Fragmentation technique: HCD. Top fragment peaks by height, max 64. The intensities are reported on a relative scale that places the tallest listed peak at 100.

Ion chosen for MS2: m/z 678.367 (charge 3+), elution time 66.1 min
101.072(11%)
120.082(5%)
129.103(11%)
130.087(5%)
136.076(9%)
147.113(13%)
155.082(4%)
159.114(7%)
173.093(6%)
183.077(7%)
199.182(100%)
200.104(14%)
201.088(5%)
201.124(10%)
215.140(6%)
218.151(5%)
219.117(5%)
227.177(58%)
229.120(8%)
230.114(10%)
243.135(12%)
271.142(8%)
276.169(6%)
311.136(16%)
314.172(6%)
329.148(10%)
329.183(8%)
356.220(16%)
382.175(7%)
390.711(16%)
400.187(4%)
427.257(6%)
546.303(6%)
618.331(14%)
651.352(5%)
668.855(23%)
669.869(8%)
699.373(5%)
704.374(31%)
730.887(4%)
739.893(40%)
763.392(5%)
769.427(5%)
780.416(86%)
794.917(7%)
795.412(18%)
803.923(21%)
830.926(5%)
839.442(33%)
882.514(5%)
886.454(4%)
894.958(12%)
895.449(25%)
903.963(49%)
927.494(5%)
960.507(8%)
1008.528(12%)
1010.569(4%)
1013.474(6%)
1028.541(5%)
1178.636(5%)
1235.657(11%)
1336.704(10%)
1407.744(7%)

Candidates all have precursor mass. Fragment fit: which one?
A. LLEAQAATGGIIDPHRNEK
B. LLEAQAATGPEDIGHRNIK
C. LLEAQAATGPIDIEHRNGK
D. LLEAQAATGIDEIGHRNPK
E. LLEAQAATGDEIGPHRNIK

A
b and y ions that find a matching peak: 21 for A, 16 for B, 17 for C, 17 for D and 16 for E.

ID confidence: very high
Assignments: 199.182 -> a2, 780.416 -> y6, 227.177 -> b2, 903.963 -> y17^2, 739.893 -> y14^2, 839.442 -> y16^2, 704.374 -> y13^2, 895.449 -> y7, 668.855 -> y12^2, 803.923 -> y15^2, 795.412 -> y15-NH3^2, 356.220 -> b3, 390.711 -> y6^2, 311.136 -> int(EAQ-H2O), 200.104 -> int(AQ), 618.331 -> y11^2, 147.113 -> y1, 1008.528 -> y8, 243.135 -> int(LE), 894.958 -> y17-H2O^2, 129.103 -> y1-H2O, 101.072 -> Q immonium, 1235.657 -> y11, 329.148 -> int(EAQ), 1336.704 -> y12, 201.124 -> int(ID-CO), 230.114 -> int(ATG), 960.507 -> y18^2, 271.142 -> int(AQA), 329.183 -> int(TGGI), 229.120 -> int(ID), 1407.744 -> y13, 183.077 -> int(EA-H2O), 794.917 -> y15-H2O^2, 215.140 -> int(LE-CO), 427.257 -> b4, 314.172 -> int(LEA), 546.303 -> y4, 173.093 -> int(AT), 130.087 -> y1-NH3, 830.926 -> y16-NH3^2, 201.088 -> int(EA), 763.392 -> y6-NH3, 1178.636 -> y10, 155.082 -> int(AT-H2O), 730.887 -> y14-H2O^2, 400.187 -> int(EAQA)